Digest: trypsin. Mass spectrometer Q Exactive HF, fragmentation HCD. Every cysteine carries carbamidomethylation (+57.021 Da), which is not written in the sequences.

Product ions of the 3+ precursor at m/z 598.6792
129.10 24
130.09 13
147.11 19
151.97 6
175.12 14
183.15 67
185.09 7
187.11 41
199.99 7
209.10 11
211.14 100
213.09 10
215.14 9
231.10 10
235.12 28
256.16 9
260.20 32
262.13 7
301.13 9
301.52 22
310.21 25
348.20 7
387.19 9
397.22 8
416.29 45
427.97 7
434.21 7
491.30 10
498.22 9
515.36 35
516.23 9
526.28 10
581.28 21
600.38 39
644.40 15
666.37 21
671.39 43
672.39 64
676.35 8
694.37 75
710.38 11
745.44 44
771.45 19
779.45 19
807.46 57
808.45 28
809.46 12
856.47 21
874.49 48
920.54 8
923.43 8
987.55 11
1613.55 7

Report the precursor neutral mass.
Computed: 1793.016 Da. Method: (m/z − 1.00728) × 3.

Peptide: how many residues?
It has 17 residues.

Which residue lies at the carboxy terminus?
It is lysine (K).

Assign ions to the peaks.
ion	m/z
y1 +K	147.11
y2 +L	260.20
y4 +GV	416.29
y5 +V	515.36
y6 +E	644.40
y7 +T	745.44
y8 +E	874.49
y9 +I	987.55
b2 +LP	211.14
b3 +H	348.20
b7	694.37
b8 +L	807.46
b9 +I	920.54
y1-18	129.10
y1-17	130.09
y8-18	856.47
b7-18	676.35
a2	183.15
a7	666.37
a8	779.45
int(HA)	209.10
int(ET-18)	213.09
int(ET)	231.10
int(PH)	235.12
int(VGV)	256.16
int(TEVG)	387.19
int(PHAAG)	434.21
int(PHAAGF)	581.28

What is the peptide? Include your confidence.
LPHAAGFLIETEVGVLK, probability 99%

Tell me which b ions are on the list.
b2, b3, b7, b8 and b9.

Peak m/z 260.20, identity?
At m/z 260.20: y2, corresponding to the last 2 residues (LK), charge 1+.

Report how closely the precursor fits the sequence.
The expected m/z is 598.6769, making the error +3.9 ppm.

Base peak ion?
At m/z 211.14: b2, corresponding to the first 2 residues (LP), charge 1+.